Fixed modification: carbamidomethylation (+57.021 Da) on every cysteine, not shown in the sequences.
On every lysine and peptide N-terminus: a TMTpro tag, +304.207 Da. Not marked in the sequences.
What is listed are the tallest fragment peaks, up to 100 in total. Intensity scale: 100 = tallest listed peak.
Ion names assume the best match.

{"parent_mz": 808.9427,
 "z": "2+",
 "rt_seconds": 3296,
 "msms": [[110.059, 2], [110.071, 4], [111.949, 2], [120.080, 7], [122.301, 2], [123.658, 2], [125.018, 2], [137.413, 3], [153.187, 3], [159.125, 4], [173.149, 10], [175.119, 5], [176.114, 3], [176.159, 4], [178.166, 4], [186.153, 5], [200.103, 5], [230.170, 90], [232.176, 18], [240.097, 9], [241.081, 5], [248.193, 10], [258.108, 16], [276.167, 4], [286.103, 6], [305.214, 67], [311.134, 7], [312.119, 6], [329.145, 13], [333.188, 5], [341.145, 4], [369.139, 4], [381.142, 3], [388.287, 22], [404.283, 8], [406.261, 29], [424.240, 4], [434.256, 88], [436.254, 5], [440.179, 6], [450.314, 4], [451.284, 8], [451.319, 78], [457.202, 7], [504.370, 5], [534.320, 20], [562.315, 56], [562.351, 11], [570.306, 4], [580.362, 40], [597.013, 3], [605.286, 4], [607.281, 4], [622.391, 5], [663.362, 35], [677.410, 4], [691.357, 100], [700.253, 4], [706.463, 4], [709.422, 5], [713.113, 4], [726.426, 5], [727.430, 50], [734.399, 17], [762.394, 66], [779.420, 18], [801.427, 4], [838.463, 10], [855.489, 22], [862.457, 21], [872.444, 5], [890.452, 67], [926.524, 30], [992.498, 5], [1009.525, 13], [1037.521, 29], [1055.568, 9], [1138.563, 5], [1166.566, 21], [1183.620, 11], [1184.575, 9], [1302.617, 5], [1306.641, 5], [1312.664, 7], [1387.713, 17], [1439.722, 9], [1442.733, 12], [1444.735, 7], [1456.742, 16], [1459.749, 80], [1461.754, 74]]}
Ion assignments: F immonium 120.080, int AQ 200.103, int QE-18 240.097, int QE 258.108, cleaved tag 305.214, int QEA-18 311.134, int QEA 329.145, a1 406.261, b1 434.256, y1 451.319, int QEAQ 457.202, a2 534.320, b2 562.315, y2-18 562.351, y2 580.362, a3 663.362, b3 691.357, y3-18 709.422, y3 727.430, a4 734.399, b4 762.394, y4-17 838.463, y4 855.489, a5 862.457, b5-18 872.444, b5 890.452, y5 926.524, a6 1009.525, b6 1037.521, y6 1055.568, a7 1138.563, b7 1166.566, y7 1183.620
Interpretation: EQEAQFEK
Reliability: 0.99
Elemental formula: C59[13C]14H115N13[15N]4O23
Precursor error: +0.3 ppm
Share of listed intensity explained: 63%
Cleavages seen: 7 of 7
Observed mass: 1615.871 Da

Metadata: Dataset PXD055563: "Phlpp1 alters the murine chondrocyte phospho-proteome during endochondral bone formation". The analysed material came from Mus musculus. Conditions of this sample: material: chondrocytes; extract: total protein (unenriched); fraction: 04. The digestion used trypsin. The peptides were measured on Orbitrap Fusion Lumos.